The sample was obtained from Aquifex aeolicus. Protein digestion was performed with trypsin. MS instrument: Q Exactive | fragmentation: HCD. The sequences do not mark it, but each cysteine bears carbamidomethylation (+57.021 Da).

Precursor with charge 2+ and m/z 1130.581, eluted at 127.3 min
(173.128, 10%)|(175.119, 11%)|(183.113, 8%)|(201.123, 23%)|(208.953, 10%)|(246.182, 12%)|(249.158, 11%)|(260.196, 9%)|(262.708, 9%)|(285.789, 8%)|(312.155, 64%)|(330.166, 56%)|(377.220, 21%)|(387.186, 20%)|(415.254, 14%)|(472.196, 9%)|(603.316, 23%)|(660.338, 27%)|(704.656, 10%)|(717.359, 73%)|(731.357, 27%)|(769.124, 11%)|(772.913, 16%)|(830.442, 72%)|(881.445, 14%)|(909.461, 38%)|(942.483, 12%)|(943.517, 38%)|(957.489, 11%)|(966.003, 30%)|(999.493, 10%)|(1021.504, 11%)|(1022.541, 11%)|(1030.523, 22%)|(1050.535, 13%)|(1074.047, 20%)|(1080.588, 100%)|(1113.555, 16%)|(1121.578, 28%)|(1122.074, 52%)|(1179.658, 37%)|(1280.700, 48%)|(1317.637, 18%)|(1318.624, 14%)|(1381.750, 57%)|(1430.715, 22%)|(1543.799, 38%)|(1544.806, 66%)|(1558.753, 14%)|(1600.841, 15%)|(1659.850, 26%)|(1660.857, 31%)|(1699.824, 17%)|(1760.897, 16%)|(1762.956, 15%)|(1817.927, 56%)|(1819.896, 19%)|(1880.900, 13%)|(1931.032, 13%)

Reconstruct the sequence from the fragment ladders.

With m/z 1130.581 and charge 2+, the precursor has a neutral mass of 2259.147 Da.

y series from the C-terminal end, starting value H2O + H+ (19.018):
y2 246.182: +227.164 = a gap (could be K + V, in either order)
y3 377.220: +131.038 = M
y5 603.316: +226.096 = a gap (could be E + P, in either order)
y6 660.338: +57.022 = G
y7 717.359: +57.021 = G
y8 830.442: +113.083 = L/I
y9 943.517: +113.075 = L/I
y10 1080.588: +137.071 = H
y11 1179.658: +99.070 = V
y12 1280.700: +101.042 = T
y13 1381.750: +101.050 = T
y14 1544.806: +163.056 = Y
y15 1659.850: +115.044 = D
y16 1760.897: +101.047 = T
y17 1817.927: +57.030 = G
Subtracting the last y ion from MH+: 442.23 = residues left unassigned

Reading from the N-terminal end, the b series starts at a proton (1.007):
b2 201.123: +200.116 = a gap (could be L/I + S, or T + V, in either order)
b3 330.166: +129.043 = E
b? 1317.637: +987.471 = residues left unassigned
b? 1430.715: +113.078 = L/I
b? 1543.799: +113.084 = L/I

b 330.166 plus y 1817.927 differs from the neutral mass plus two protons by 113.07 = L/I

Reading, N- to C-terminus: {200.116}ELGTDYTTVHLLGG{226.096}M{227.164} (unresolved stretches are given as masses). Read L as L or I.

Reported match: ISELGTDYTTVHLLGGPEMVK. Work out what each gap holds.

200.116 = IS (calculated 200.116)
226.096 = PE (calculated 226.095)
227.164 = VK (calculated 227.163)
Peptide mass: 2259.146 Da (calculated).

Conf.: 99%
What each peak is: 246.182 [y2 +VK], 377.220 [y3 +M], 603.316 [y5 +PE], 660.338 [y6 +G], 717.359 [y7 +G], 830.442 [y8 +L], 943.517 [y9 +L], 1080.588 [y10 +H], 1179.658 [y11 +V], 1280.700 [y12 +T], 1381.750 [y13 +T], 1544.806 [y14 +Y], 772.913 [y14^2], 1659.850 [y15 +D], 1760.897 [y16 +T], 1817.927 [y17 +G], 909.461 [y17^2], 966.003 [y18^2 +L], 1030.523 [y19^2 +E], 1074.047 [y20^2 +S], 201.123 [b2 +IS], 330.166 [b3 +E], 1317.637 [b12], 1430.715 [b13 +L], 1543.799 [b14 +L], 1600.841 [b15 +G], 942.483 [b18^2 +GPE], 957.489 [y18-NH3^2], 1021.504 [y19-H2O^2], 183.113 [b2-H2O], 312.155 [b3-H2O], 173.128 [a2], 1121.578 [precursor-H2O^2], 1122.074 [precursor-NH3^2], 387.186 [int SELG], 1660.857 [y15+i]